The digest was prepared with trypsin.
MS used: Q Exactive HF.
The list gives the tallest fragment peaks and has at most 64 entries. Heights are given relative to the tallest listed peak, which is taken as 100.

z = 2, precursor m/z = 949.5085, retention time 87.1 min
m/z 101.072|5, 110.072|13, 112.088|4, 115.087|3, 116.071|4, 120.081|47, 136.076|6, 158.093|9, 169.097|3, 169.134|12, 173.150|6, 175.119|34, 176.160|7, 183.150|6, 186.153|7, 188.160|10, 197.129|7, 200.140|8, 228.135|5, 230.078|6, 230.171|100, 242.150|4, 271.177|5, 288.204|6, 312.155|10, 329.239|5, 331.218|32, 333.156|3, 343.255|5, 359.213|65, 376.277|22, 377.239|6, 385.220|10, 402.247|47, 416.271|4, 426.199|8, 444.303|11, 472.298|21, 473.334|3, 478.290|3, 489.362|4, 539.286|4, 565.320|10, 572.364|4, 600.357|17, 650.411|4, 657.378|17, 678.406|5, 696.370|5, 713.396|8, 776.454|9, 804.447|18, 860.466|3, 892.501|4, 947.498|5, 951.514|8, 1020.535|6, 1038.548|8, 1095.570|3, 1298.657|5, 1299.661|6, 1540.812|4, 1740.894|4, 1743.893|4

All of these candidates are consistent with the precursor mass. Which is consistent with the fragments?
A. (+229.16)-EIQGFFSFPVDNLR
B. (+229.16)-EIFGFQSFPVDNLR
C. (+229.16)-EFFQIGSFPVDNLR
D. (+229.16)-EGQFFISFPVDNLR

A, sequence (+229.16)-EIQGFFSFPVDNLR.

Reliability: firm
Fragment annotation: 101.072 immonium Q, 112.088 immonium R-NH3, 120.081 immonium F, 158.093 y1-NH3+, 169.134 PV-CO internal, 175.119 y1+, 197.129 PV internal, 200.140 NL-CO internal, 228.135 NL internal, 230.078 DN internal, 230.171 whole tag, 242.150 IQ internal, 271.177 y2-NH3+, 288.204 y2+, 312.155 PVD internal, 331.218 a1+, 333.156 QGF internal, 359.213 b1+, 385.220 y3-NH3+, 402.247 y3+, 426.199 PVDN internal, 444.303 a2+, 472.298 b2+, 539.286 PVDNL internal, 572.364 a3+, 600.357 b3+, 657.378 b4+, 696.370 y6-NH3+, 713.396 y6+, 776.454 a5+, 804.447 b5+, 860.466 y7+, 947.498 y8+, 951.514 b6+, 1020.535 b7-H2O+, 1038.548 b7+, 1298.657 y11+, 1299.661 y11+ isotope